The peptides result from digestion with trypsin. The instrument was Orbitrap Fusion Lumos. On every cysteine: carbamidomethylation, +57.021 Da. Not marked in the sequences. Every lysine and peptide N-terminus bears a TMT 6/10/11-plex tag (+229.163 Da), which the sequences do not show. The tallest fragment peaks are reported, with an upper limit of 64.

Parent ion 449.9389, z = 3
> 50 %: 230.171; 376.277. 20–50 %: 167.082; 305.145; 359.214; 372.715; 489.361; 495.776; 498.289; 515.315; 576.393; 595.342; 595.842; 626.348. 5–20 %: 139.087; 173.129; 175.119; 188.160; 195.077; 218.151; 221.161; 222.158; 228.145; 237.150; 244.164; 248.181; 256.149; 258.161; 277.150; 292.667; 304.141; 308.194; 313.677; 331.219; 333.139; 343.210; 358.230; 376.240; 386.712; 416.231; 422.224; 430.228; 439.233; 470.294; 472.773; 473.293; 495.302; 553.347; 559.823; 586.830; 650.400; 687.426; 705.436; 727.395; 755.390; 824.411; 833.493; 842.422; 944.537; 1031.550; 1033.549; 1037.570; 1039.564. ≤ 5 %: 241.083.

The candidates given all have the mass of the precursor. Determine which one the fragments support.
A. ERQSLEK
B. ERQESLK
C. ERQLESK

B, ERQESLK.

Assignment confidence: near certain, 99%
Fragment matches: cleaved tag = 230.171; b(2)(2+) = 258.161; b(3)-17(2+) = 313.677; a(1) = 331.219; b(1) = 359.214; y(1) = 376.277; b(4)(2+) = 386.712; b(5)(2+) = 430.228; y(2) = 489.361; y(6)(2+) = 495.302; b(2)-17 = 498.289; b(2) = 515.315; y(3) = 576.393; b(3)-17 = 626.348; y(4)-18 = 687.426; y(4) = 705.436; b(4)-17 = 755.390; y(5) = 833.493; b(5)-17 = 842.422